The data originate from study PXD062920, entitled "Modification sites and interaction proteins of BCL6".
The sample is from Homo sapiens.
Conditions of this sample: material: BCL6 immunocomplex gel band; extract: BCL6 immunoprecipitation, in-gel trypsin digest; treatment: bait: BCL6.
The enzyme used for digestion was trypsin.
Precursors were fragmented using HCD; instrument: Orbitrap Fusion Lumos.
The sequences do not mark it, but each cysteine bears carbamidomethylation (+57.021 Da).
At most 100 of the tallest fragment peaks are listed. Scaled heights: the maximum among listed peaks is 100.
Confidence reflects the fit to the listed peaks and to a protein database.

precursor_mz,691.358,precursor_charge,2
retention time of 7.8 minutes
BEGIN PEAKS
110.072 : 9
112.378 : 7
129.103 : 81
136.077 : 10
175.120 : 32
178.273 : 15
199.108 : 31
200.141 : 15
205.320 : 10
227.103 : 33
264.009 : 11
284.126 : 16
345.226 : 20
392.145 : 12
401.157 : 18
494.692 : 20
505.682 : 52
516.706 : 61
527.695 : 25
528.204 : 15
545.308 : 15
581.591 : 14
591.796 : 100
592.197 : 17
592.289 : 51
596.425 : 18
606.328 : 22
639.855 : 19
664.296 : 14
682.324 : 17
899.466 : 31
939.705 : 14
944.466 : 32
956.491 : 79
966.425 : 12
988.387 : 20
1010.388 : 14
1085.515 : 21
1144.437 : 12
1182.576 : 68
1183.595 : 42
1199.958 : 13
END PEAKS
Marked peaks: 591.796: y11^2+, 956.491: y9, 1182.576: y11, 175.120: y1, 899.466: y8, 1085.515: y10, 345.226: y3, 284.126: internal-PEG, 545.308: y5, 200.141: b2
Best hit: AKPEGPEQAELGR 99%
Modifications: none; Matched intensity: 35%; Bond coverage: 7 of 12; Species: Homo sapiens; Observed mass: 1380.701 Da